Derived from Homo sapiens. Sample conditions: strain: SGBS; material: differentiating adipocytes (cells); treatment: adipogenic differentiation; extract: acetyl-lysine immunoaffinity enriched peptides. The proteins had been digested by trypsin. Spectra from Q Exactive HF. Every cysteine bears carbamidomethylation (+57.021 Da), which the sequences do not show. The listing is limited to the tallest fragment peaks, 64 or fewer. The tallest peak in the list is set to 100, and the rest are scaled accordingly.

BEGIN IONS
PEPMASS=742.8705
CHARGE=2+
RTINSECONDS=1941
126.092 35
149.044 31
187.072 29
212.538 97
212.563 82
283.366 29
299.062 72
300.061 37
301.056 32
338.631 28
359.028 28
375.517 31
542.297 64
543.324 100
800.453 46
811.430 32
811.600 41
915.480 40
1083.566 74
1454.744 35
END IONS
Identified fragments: 543.324 y5, 800.453 y7, 915.480 y8, 1083.566 y10, 542.297 y10^2, 187.072 b2, 126.092 Imm-K(ac)-NH3
Possible peptides:
- GETNPADSK(ac)PGTIR (fairly high, 90%)
Formula: C61H101N19O24
Explained intensity: 40%
Neutral mass: 1483.726 Da
Peptide ends: one end was not made by the enzyme
Order not fixed by the main ion series: G1-E2, T3-N4, P5-A6, S8-K9, P10-R14